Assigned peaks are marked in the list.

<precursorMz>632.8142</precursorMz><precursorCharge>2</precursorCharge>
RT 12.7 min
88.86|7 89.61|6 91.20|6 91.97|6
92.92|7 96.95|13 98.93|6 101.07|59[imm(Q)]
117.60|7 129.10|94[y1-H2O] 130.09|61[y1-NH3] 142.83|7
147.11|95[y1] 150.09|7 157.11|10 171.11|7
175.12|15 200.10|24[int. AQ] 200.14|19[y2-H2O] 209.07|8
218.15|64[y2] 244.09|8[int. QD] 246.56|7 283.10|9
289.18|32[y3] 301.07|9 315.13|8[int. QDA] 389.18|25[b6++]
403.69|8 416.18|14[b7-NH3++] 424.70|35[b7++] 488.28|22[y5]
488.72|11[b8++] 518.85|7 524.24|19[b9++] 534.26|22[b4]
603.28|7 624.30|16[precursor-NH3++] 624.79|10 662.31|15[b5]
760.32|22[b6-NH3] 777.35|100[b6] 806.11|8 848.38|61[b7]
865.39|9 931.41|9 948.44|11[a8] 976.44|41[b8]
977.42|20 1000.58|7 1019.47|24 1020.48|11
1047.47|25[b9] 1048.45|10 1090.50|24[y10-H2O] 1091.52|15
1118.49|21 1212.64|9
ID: RFTEQDAQAAK
Estimated confidence: 0.99
Modifications: none; Calculated monoisotopic mass: 1263.6208 Da; Matched intensity: 75%; Bonds covered: 7 of 10; Protein: Putative 2,3-bisphosphoglycerate-independent phosphoglycerate mutase (apgM, A0A0K2GIS0); Position in protein: 376-386

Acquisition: The sample was sourced from Nitrospira moscoviensis. The sample: run type: fraction series; strain: M-1; genome: NZ_CP011801.1; material: cells; medium: NOB mineral salts medium with nitrite; setting: membrane bioreactor, steady state; extract: soluble protein fraction, high pH reversed-phase fractionated; fraction: high pH fraction 1. Digestion was done with trypsin. The instrument was Q Exactive.